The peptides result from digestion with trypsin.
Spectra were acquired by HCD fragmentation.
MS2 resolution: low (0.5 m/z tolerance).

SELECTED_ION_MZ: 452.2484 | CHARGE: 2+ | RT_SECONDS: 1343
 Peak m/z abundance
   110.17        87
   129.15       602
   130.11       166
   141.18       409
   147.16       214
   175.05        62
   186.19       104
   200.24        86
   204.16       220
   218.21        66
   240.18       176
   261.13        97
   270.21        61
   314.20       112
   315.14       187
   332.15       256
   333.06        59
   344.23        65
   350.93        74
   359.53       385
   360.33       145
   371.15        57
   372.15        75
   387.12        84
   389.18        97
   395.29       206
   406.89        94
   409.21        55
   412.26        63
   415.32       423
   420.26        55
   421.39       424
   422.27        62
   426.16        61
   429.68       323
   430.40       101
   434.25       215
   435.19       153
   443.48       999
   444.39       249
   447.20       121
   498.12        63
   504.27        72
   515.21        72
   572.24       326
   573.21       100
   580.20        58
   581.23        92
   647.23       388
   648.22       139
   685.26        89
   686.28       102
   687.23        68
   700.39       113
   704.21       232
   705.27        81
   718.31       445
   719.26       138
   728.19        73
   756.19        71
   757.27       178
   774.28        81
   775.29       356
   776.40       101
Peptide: K(+57.02)ASLDQGK 0.40 or (+57.02)-KASLDQGK 0.10
The doubt is over which residue is modified.
Measured neutral mass: 902.482 Da
Fragment annotation for the first candidate: 443.48: p-H2O²⁺, 129.15: y1-H2O, 718.31: y7, 647.23: y6, 359.53: y7²⁺, 572.24: b5, 332.15: y3, 204.16: y2, 147.16: y1, 315.14: y3-NH3 or y6-H2O²⁺, 757.27: b7, 240.18: b2-NH3, 648.22: y6 13C, 719.26: y7 13C, 447.20: y4, 700.39: b6, 314.20: y3-H2O, 573.21: b5 13C, 344.23: b3